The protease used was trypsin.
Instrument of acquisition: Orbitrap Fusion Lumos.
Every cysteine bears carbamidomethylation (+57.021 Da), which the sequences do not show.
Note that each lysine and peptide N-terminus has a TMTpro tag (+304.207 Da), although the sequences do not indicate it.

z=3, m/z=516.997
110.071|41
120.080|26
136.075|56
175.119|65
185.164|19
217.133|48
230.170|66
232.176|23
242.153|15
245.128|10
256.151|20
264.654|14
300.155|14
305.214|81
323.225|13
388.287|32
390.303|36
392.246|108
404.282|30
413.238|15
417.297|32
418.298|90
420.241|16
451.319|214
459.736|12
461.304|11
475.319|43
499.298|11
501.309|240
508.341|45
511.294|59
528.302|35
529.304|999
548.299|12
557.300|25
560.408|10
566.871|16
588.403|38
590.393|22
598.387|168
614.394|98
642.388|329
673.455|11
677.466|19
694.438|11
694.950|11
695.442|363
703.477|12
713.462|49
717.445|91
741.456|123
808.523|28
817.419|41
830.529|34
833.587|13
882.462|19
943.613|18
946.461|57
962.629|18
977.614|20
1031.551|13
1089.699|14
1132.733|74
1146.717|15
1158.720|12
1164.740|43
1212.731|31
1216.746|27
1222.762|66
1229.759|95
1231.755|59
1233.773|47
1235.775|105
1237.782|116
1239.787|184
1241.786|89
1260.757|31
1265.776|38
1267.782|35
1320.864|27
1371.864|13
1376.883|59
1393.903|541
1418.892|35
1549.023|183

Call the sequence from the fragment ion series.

With m/z 516.997 and charge 3+, the precursor has a neutral mass of 1547.969 Da.

Here is the y series, read from the C-terminus and starting from water plus a proton (19.018):
y1 451.319: +432.301 = K(+304.21)
y2 598.387: +147.068 = F
y3 695.442: +97.055 = P
y4 808.523: +113.081 = L/I
Mass difference, last y ion to MH+: 740.45 = a gap that this step does not resolve

The b ladder begins at 1.007 (a proton) and is read from the N-terminus:
b1 392.246: +391.239 = S with the terminal +304.21
b2 529.304: +137.058 = H
b3 642.388: +113.084 = L/I
b4 741.456: +99.068 = V

With a calculated mass of 1547.968 Da, SHIVIPFK is the matched peptide. The ladders do not distinguish L from I.

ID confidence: confident, 99%
Interpreted peaks:
110.071 → immonium H
120.080 → immonium F
217.133 → internal-PF-CO
245.128 → internal-PF
256.151 → b2-H2O²⁺
305.214 → whole tag
392.246 → b1
451.319 → y1
501.309 → a2
511.294 → b2-H2O
529.304 → b2
598.387 → y2
614.394 → a3
642.388 → b3
695.442 → y3
713.462 → a4
741.456 → b4
808.523 → y4